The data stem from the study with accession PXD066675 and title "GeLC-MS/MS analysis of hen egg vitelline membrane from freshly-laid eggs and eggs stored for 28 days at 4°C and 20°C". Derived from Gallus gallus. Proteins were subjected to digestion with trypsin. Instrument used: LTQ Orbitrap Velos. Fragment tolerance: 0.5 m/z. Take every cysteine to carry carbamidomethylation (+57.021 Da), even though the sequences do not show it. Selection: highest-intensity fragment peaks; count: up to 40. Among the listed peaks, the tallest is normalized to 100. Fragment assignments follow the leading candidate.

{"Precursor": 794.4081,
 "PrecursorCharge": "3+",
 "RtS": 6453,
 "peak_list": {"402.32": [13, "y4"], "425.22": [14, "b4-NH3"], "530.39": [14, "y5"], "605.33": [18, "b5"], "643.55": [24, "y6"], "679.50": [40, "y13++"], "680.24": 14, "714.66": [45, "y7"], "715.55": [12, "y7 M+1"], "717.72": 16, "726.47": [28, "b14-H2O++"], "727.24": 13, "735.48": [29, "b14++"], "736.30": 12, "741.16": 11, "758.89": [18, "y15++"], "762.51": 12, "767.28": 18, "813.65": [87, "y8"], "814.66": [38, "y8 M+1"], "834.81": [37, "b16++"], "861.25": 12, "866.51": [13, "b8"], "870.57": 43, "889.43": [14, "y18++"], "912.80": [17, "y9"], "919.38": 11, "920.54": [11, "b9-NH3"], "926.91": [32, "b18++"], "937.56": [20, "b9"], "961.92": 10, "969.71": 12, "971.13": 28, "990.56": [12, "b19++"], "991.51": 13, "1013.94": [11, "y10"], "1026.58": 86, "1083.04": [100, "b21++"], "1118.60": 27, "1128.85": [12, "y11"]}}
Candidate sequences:
* QQNAYGGFASTQDTVVALQALAK 99%
Elemental formula: C104H165N29O35
Calculated monoisotopic mass: 2380.2023 Da
Precursor error: +0.1 ppm
Share of listed intensity explained: 66%
Backbone bonds with an ion: 13 of 22
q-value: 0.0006
From protein: Alpha-2-macroglobulin like 1 (A2ML1, A0A8V0ZQ48)
Precursor neutral mass: 2380.202 Da
Order not fixed by the main ion series: Q1-Y5, G6-F8, T11-Q12, A20-L21, A22-K23